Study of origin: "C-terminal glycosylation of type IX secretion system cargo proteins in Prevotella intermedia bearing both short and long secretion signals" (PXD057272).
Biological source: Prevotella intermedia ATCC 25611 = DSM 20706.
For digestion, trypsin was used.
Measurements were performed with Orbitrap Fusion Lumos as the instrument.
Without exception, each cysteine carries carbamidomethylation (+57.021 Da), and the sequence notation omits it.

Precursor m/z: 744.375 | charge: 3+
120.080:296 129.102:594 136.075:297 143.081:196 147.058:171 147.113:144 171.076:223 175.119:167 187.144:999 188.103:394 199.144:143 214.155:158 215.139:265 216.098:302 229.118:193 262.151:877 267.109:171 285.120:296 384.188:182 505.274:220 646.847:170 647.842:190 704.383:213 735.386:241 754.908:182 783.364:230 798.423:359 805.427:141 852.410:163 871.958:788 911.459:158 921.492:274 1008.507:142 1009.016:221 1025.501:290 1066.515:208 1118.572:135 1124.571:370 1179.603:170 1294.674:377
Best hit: NTCVFSTLAIVNKYDKDSR - probable
Modifications: only the fixed ones; Share of listed intensity explained: 36%; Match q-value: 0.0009; From protein: Hemin-binding protein (CTM50_07800, A0A2D3NBZ8); Residues: 433-451; Observed mass: 2230.103 Da; Residues the ladder does not order: N1-T2, C3-F5, S6-I10, Y14-D15, K16-D17
What each peak is:
ion	m/z
y1	175.119
y2	262.151
y4	505.274
y6	783.364
y7	911.459
y8	1025.501
y9	1124.571
y14²⁺	805.427
y17²⁺	1008.507
b2	216.098
a2	188.103
imm(F)	120.080
imm(Y)	136.075
y17²⁺+i	1009.016